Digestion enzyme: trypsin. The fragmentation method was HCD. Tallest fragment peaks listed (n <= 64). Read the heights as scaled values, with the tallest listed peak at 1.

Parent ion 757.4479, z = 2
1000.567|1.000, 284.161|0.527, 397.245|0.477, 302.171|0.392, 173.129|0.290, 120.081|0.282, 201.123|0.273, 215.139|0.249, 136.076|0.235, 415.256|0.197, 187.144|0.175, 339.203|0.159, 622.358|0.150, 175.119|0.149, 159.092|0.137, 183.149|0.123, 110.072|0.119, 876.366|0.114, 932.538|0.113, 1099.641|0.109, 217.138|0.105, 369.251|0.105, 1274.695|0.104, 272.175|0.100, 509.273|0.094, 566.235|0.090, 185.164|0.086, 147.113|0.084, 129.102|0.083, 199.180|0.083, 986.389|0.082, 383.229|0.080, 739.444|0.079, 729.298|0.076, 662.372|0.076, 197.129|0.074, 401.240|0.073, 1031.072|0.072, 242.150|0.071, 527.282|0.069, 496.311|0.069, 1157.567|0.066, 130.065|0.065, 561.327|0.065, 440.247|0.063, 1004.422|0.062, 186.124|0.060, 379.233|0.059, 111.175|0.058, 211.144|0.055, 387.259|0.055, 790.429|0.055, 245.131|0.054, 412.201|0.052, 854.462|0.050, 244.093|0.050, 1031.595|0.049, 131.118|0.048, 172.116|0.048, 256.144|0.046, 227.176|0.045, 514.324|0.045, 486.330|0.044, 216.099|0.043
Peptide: SLTLVPIQTSIVDK (high)
PTMs: none
Calculated mass: 1512.8763 Da
Precursor mass error: +3.3 ppm
Bond coverage: 8 of 13
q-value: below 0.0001
Precursor neutral mass: 1512.881 Da
Residues the ladder does not order: S1-L2, P6-I7, S10-D13
Assigned peaks: [(129.102, "y1-18"), (147.113, "y1"), (173.129, "a2"), (183.149, "internal PI-28"), (187.144, "internal LT-28"), (197.129, "internal VP"), (201.123, "b2"), (211.144, "internal PI"), (215.139, "internal LT"), (242.150, "internal IQ"), (284.161, "b3-18"), (302.171, "b3"), (339.203, "internal PIQ"), (387.259, "a4"), (397.245, "b4-18"), (401.240, "internal TSIV"), (415.256, "b4"), (440.247, "internal PIQT"), (486.330, "a5"), (496.311, "b5-18"), (514.324, "b5"), (527.282, "internal PIQTS"), (561.327, "y5"), (662.372, "y6"), (790.429, "y7"), (1000.567, "y9"), (1099.641, "y10")]